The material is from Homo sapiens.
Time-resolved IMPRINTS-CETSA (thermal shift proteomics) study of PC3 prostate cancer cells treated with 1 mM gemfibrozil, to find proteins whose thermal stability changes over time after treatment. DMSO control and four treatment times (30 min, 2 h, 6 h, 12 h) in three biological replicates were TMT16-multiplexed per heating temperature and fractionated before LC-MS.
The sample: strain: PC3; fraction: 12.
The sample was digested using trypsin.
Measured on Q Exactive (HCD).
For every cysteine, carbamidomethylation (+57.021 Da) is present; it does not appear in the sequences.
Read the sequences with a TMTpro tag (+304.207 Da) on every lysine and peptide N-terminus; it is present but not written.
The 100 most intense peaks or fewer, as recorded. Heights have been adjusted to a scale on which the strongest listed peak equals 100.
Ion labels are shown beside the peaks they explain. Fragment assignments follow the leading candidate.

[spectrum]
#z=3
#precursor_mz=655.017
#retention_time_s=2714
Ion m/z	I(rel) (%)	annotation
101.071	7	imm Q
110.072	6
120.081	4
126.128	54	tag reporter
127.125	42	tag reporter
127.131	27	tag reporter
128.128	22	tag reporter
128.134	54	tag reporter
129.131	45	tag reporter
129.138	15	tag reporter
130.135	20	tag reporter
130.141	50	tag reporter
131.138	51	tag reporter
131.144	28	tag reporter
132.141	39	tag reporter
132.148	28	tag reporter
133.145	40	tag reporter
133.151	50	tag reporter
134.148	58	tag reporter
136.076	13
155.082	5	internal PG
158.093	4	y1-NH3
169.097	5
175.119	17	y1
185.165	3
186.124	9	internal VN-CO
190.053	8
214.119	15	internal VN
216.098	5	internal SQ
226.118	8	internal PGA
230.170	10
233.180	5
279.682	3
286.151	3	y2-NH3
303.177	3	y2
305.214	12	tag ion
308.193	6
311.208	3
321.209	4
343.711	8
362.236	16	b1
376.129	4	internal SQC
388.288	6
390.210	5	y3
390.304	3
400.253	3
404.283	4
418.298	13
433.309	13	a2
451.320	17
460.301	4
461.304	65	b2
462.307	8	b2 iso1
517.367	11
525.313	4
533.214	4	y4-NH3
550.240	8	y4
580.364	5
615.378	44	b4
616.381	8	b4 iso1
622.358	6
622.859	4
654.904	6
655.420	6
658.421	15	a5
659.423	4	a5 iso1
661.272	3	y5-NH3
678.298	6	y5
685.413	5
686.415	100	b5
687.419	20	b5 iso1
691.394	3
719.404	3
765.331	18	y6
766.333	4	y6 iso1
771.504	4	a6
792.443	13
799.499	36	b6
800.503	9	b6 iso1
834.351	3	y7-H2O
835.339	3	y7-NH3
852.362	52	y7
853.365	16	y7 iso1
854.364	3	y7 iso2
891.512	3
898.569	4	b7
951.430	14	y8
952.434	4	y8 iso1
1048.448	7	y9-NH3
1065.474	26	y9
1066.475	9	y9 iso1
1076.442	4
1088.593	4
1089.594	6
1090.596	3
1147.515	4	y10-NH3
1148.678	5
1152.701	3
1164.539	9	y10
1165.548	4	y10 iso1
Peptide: GVPGAIVNVSSQCSQR
Certainty: firm
Not ruled out: n/a
Modified residues: only the fixed ones
Molecular formula: C75[13C]7H140N24[15N]2O27S
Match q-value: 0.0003
Order not fixed by the main ion series: P3-G4